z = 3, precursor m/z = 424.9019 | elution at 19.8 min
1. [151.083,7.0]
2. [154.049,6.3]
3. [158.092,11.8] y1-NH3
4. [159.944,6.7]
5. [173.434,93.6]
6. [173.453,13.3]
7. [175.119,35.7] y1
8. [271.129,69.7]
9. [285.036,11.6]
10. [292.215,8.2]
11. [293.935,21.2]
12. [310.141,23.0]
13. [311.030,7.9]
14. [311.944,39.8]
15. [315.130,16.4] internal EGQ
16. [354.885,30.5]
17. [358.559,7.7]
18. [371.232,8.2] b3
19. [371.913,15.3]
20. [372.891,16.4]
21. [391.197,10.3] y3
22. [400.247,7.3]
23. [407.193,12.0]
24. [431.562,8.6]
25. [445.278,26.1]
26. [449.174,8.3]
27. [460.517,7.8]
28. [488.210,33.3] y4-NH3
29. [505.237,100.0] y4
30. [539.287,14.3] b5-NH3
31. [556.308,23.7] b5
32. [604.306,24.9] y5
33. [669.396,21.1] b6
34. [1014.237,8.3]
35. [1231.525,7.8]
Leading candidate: KLEGQLVNSER
Confidence: 99%
Chemical formula: C53H93N17O19 | Calculated monoisotopic mass: 1271.6834 Da | Mass error: +0.4 ppm | Share of listed intensity explained: 39% | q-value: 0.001

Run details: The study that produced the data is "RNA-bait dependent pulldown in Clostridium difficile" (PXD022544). Organism: Clostridioides difficile 630. Conditions of this sample: strain: 630; material: cell lysate; extract: RNA-bait pull-down eluate (streptavidin beads). The protease here was trypsin. Measured on Orbitrap Fusion (HCD).